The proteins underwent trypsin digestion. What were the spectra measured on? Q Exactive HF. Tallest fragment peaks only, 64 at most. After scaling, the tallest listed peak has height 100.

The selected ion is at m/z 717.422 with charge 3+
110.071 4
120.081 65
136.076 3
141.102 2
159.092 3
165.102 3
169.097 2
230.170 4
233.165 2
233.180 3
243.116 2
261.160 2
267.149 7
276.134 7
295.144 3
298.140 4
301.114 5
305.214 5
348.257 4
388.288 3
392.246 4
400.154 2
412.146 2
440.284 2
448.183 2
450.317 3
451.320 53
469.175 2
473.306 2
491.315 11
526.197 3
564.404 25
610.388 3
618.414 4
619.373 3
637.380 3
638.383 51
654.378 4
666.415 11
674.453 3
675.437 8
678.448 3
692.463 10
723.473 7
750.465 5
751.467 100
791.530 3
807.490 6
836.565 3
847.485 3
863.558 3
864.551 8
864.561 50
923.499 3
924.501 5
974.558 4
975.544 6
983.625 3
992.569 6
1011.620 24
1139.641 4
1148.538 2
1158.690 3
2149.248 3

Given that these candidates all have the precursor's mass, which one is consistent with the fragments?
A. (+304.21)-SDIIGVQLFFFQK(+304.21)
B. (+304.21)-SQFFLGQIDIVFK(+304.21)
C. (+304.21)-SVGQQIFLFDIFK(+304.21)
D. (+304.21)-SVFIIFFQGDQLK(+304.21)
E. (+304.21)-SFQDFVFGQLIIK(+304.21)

D fits best.

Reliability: 0.99
Fragment ions:
b4+: 751.467
imm F: 120.081
y1+: 451.320
b3+: 638.383
y2+: 564.404
b6+: 1011.620
b2+: 491.315
y3+: 692.463
y3-NH3+: 675.437
b5+: 864.551
internal FQ: 276.134
a4+: 723.473
internal FF-CO: 267.149
y4+: 807.490
y6+: 992.569
y6-NH3+: 975.544
whole tag: 305.214
internal QGD: 301.114
b1+: 392.246
y6-H2O+: 974.558
y7+: 1139.641
b7+: 1158.690
internal FF: 295.144
y5-NH3+: 847.485
a3+: 610.388
a6+: 983.625
y3-H2O+: 674.453
internal FI: 261.160
internal FI-CO: 233.165
internal FQGD: 448.183
b2-H2O+: 473.306